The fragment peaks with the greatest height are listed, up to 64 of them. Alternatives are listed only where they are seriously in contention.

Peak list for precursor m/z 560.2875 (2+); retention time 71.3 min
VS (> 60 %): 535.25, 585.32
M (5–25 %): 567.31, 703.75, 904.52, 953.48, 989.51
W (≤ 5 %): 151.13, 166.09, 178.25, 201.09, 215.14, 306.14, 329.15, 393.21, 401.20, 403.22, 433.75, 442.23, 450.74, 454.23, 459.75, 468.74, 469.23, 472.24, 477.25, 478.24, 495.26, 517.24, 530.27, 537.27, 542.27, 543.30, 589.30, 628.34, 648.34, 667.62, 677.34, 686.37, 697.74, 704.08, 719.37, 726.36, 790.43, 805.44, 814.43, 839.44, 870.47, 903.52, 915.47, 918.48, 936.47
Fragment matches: {"y2 +TW": 306.14, "y4 +TQ": 535.25, "y5 +L": 648.34, "y6 +A": 719.37, "b4": 401.20, "b5 +A": 472.24, "b6 +L": 585.32, "b7 +T": 686.37, "b8 +Q": 814.43, "b9 +T": 915.47, "y4-H2O": 517.24, "b5-H2O": 454.23, "b6-H2O": 567.31, "int EA": 201.09, "int LT": 215.14}
Top candidate: SEALALTQTW
How sure: 99%
Modifications: none
Elemental formula: C50H78N12O17
Calculated mass: 1118.5608 Da
Error: -0.3 ppm
Intensity explained: 70%
Protein match: HLA class I histocompatibility antigen, alpha chain E (HLA-E, P13747)
Protein positions: 11-20
Species: Homo sapiens
Order not shown by the fragments: S1-L4

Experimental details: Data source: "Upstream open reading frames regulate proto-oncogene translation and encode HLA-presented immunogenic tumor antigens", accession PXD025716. The sample was taken from Homo sapiens. Sample details: material: CD34-enriched hematopoietic progenitor cells from mobilized blood; clinical group: benign (no hematological malignancy); extract: HLA class I peptides (W6/32 immunoaffinity); method: nano-LC-MS/MS, Orbitrap Fusion Lumos, CID, positive. The peptides were analyzed without enzymatic digestion. The peptide ions were fragmented by CID.